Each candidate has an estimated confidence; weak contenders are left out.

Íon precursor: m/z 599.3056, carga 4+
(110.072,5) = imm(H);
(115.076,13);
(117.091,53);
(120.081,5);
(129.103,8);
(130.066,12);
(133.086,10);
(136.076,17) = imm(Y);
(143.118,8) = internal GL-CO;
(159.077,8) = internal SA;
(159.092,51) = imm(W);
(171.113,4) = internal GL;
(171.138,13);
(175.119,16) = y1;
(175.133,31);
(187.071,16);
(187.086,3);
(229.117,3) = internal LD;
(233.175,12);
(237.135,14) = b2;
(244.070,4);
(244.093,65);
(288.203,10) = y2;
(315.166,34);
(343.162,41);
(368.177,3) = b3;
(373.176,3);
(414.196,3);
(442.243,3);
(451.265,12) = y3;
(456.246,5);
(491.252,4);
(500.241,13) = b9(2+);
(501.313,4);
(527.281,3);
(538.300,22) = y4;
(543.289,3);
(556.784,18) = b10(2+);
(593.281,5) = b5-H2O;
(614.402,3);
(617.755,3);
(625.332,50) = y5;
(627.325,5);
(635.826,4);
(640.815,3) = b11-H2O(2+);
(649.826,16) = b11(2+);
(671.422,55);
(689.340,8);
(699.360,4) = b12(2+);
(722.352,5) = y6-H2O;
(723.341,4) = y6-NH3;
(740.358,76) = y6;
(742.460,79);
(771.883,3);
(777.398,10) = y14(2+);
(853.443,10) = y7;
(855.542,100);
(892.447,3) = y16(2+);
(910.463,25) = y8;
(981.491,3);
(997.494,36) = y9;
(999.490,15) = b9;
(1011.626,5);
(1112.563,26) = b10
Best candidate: VHMKDVMSALWVSGLDSSYLR - 99%
Elemental formula: C106H168N28O31S2 | Calculated monoisotopic mass: 2393.1872 Da | Precursor mass error: +2.6 ppm | Matched intensity: 44% | Source protein: Gigaxonin (GAN, Q9H2C0) | Species: Homo sapiens | Stretches of unproven order: V1-H2, K4-D5, V6-M7, S8-A9

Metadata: Origin (species): Homo sapiens. Cleavage enzyme: trypsin. The data were collected using HCD fragmentation.